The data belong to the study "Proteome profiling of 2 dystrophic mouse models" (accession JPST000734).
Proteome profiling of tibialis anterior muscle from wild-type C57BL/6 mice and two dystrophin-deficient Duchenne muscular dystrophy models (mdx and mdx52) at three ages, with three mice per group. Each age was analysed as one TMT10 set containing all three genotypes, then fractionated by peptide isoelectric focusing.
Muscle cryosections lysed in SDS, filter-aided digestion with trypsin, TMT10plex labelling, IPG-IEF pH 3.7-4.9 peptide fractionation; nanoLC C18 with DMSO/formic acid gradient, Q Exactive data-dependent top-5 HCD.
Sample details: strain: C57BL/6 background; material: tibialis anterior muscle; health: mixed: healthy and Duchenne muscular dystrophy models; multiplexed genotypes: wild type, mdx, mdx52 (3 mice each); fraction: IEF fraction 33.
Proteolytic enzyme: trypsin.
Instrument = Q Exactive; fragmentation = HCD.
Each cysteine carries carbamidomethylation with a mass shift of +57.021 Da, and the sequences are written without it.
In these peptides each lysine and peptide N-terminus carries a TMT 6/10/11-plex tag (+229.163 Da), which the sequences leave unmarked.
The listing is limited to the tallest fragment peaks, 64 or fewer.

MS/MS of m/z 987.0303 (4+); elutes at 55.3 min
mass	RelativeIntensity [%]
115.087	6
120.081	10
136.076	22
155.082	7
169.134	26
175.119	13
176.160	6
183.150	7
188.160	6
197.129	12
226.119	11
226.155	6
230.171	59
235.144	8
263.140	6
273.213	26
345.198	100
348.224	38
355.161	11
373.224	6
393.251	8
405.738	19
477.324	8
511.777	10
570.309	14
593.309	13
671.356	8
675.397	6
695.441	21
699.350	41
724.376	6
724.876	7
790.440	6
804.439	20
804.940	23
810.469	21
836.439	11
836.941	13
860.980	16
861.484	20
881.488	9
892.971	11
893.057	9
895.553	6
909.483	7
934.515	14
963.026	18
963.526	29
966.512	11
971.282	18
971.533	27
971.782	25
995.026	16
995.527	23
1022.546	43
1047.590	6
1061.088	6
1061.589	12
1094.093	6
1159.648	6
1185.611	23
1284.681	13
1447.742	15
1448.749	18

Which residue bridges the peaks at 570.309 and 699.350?
The match is glutamate (E): gap 129.041, residue mass 129.043.

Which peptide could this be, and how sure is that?
DPQEPIM[+15.9949]KEEIFGPVLTVYVYPDDKYR
ID confidence: very high, 99%
Runners-up: none

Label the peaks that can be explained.
120.08 is imm F; 136.08 is imm Y; 155.08 is int. GP; 169.13 is int. PV-CO; 175.12 is y1; 197.13 is int. PV; 226.12 is int. PQ; 230.17 is whole tag; 235.14 is int. VY-CO; 263.14 is int. VY; 345.20 is b1; 348.22 is y3²⁺; 355.16 is int. PQE; 405.74 is y4²⁺; 511.78 is y6²⁺; 570.31 is b3; 593.31 is y7²⁺; 671.36 is a4; 695.44 is y3; 699.35 is b4; 724.38 is y9²⁺; 724.88 is y9²⁺+i; 810.47 is y4; 836.44 is b10²⁺; 836.94 is b10²⁺+i; 881.49 is a6; 909.48 is b6; 966.51 is b12²⁺; 995.03 is b13²⁺; 995.53 is b13²⁺+i; 1022.55 is y6; 1185.61 is y7; 1284.68 is y8; 1447.74 is y9; 1448.75 is y9+i

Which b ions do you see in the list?
b1, b3, b4, b6, b10, b12 and b13.

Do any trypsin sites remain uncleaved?
2, located after K8 and K25.

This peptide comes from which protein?
Delta-1-pyrroline-5-carboxylate dehydrogenase, mitochondrial (Aldh4a1, Q8CHT0), residues 437 to 463.